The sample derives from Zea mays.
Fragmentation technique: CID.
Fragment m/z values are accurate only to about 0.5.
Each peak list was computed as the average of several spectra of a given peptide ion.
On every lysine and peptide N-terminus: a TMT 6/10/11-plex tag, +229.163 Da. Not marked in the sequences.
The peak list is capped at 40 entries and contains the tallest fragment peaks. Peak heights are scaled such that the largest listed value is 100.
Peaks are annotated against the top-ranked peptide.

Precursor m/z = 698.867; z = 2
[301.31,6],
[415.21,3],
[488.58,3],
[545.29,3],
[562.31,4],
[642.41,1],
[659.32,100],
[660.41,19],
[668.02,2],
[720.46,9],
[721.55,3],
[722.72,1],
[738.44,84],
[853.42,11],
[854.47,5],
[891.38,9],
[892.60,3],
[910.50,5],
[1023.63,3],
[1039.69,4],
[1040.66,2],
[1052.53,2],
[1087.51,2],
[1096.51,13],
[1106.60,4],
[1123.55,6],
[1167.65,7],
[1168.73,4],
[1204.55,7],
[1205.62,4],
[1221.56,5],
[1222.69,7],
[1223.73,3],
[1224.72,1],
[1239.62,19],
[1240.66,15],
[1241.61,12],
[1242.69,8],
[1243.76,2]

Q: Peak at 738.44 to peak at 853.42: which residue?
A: A residue mass of 115.03, that of aspartate (D), matches the observed gap of 114.98.

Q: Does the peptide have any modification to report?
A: No, there is none to report.

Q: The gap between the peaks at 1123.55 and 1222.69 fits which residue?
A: Here the gap is 99.14, a match for valine (V) with its residue mass of 99.07.

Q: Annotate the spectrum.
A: 738.44 [y6]; 853.42 [y7 +D]; 1096.51 [y10 +GGE]; 301.31 [b1 +A]; 415.21 [b3 +GG]; 659.32 [b5 +ED]; 1123.55 [b9]; 1222.69 [b10 +V]; 720.46 [y6-H2O]; 891.38 [b7-H2O]; 1204.55 [b10-H2O]; 660.41 [b5 isotope]; 721.55 [y6-H2O isotope]; 854.47 [y7 isotope]; 1223.73 [b10 isotope]

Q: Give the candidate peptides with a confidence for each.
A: AGGEDYSLTVR
P(correct): 0.99

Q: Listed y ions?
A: y6, y7 and y10.

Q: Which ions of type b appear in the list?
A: b1, b3, b5, b9 and b10.

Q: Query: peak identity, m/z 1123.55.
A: mz=1123.55; ion=b9; description=the first 9 residues (AGGEDYSLT), charge 1+